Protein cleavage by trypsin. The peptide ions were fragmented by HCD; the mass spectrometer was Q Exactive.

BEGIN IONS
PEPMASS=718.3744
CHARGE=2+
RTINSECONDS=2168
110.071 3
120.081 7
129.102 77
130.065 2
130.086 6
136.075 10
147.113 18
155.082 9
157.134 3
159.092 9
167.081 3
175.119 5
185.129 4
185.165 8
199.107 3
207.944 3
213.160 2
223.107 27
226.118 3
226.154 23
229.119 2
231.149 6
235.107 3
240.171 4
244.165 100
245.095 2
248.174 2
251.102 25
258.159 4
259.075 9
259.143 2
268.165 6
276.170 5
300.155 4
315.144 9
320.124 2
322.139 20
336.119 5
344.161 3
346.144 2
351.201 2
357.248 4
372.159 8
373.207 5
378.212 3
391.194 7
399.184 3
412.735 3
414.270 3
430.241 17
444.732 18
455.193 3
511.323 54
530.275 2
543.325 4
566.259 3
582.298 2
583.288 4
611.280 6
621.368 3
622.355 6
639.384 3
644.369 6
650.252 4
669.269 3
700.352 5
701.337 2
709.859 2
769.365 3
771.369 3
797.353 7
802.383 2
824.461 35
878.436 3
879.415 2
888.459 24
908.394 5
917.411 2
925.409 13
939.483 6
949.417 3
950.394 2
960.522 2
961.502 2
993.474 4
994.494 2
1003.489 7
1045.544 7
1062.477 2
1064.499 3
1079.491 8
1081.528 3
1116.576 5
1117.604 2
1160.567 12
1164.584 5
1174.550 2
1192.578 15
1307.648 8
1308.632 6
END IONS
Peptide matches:
1) KFDGYWQPGLPK [99%]
Molecular formula: C70H98N16O17; Calculated mass: 1434.7296 Da; Mass error: +3.2 ppm; Intensity explained: 54%; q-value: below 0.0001; Order not shown by the fragments: G4-Y5
Fragment matches:
mz,ion
147.113,y1
244.165,y2
357.248,y3
414.270,y4
511.323,y5
639.384,y6
1045.544,y9
1160.567,y10
1307.648,y11
276.170,b2
391.194,b3
611.280,b5
797.353,b6
399.184,b6(2+)
925.409,b7
1079.491,b9
1192.578,b10
129.102,y1-H2O
130.086,y1-NH3
226.154,y2-H2O
622.355,y6-NH3
258.159,b2-H2O
259.143,b2-NH3
908.394,b7-NH3
248.174,a2
583.288,a5
769.365,a6
1164.584,a10
709.859,p-NH3(2+)
268.165,internal-PGL
320.124,internal-FDG
336.119,internal-DGY
120.081,immonium F
136.075,immonium Y
159.092,immonium W